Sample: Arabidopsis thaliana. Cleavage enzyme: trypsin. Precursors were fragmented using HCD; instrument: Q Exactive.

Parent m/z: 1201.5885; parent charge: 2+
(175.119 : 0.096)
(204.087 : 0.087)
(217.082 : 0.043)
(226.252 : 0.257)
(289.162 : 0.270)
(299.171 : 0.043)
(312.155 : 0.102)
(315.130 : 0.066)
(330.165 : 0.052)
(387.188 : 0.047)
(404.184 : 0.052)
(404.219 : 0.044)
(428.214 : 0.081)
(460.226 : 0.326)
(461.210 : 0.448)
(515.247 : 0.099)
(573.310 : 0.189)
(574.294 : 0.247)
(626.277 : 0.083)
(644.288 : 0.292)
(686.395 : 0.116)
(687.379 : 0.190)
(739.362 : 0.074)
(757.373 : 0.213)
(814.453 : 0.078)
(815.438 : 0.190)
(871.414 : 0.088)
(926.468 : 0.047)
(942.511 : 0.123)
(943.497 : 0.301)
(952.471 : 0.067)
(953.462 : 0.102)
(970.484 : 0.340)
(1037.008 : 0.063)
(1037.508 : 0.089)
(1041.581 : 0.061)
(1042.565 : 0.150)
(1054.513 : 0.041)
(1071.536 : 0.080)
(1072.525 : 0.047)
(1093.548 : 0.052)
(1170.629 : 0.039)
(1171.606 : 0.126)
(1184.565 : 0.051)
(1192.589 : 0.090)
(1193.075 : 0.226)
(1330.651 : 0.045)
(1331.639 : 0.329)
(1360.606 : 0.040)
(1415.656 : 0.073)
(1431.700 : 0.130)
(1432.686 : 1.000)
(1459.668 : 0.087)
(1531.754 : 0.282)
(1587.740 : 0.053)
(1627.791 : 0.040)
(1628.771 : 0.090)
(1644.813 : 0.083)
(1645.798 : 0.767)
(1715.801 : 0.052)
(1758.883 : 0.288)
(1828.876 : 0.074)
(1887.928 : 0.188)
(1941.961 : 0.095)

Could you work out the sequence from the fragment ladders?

The neutral mass is 2401.162 Da for the 2+ precursor at m/z 1201.5885.

y series, C-terminal residue first, counted from water plus a proton (19.018):
y1 175.119: +156.101 = R
y2 289.162: +114.043 = N
y3 404.184: +115.022 = perhaps D
y4 461.210: +57.026 = G
y5 574.294: +113.084 = L/I
y6 687.379: +113.085 = L/I
y7 815.438: +128.059 = Q
y8 943.497: +128.059 = Q
y9 1042.565: +99.068 = V
y10 1171.606: +129.041 = E
y11 1331.639: +160.033 = C(+57.02)
y12 1432.686: +101.047 = T
y13 1531.754: +99.068 = V
y14 1645.798: +114.044 = N
y15 1758.883: +113.085 = L/I
y16 1887.928: +129.045 = E
The whole peptide (MH+) lies 514.24 above the last y ion, matching an open gap

b fragments, read from the N-terminus, starting with one proton (1.007):
b2 217.082: +216.075 = possibly D + T, or E + S (order not shown)
b3 330.165: +113.083 = L/I
b4 387.188: +57.023 = G
b5 515.247: +128.059 = Q
b6 644.288: +129.041 = E
b7 757.373: +113.085 = L/I
b8 871.414: +114.041 = N
b9 970.484: +99.070 = V
b10 1071.536: +101.052 = T
b12 1360.606: +289.070 = possibly C(+57.02) + E (order not shown)
b13 1459.668: +99.062 = V
b14 1587.740: +128.072 = Q
b15 1715.801: +128.061 = Q
b16 1828.876: +113.075 = L/I
b17 1941.961: +113.085 = L/I

From these steps alone: (216.075 Da)LGQELNVTC(cam)EVQQLLG(115.022 Da)NR. Leu and Ile weigh the same, so both are written L.

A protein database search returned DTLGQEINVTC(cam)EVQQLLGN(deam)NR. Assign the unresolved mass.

The gap of 216.075 is DT, calculated 216.075.
The gap of 115.022 is N(deam), calculated 115.027.
The peptide's calculated mass is 2401.154 Da.

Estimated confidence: 0.95
What each peak is: 175.12 -> y1, 217.08 -> b2, 289.16 -> y2, 299.17 -> int LGQ, 312.16 -> b3-H2O, 315.13 -> int GQE, 330.17 -> b3, 387.19 -> b4, 404.18 -> y3, 428.21 -> int LGQE, 461.21 -> y4, 515.25 -> b5, 574.29 -> y5, 626.28 -> b6-H2O, 644.29 -> b6, 687.38 -> y6, 739.36 -> b7-H2O, 757.37 -> b7, 815.44 -> y7, 871.41 -> b8, 926.47 -> y8-NH3, 943.50 -> y8, 952.47 -> b9-H2O, 953.46 -> b9-NH3, 970.48 -> b9, 1037.01 -> y18++, 1037.51 -> y18++ iso1, 1042.57 -> y9, 1054.51 -> b10-NH3, 1071.54 -> b10, 1093.55 -> y19++, 1171.61 -> y10, 1192.59 -> p-H2O++, 1193.08 -> p-NH3++, 1331.64 -> y11, 1360.61 -> b12, 1415.66 -> y12-NH3, 1432.69 -> y12, 1459.67 -> b13, 1531.75 -> y13, 1587.74 -> b14, 1627.79 -> y14-H2O, 1628.77 -> y14-NH3, 1645.80 -> y14, 1715.80 -> b15, 1758.88 -> y15, 1828.88 -> b16, 1887.93 -> y16, 1941.96 -> b17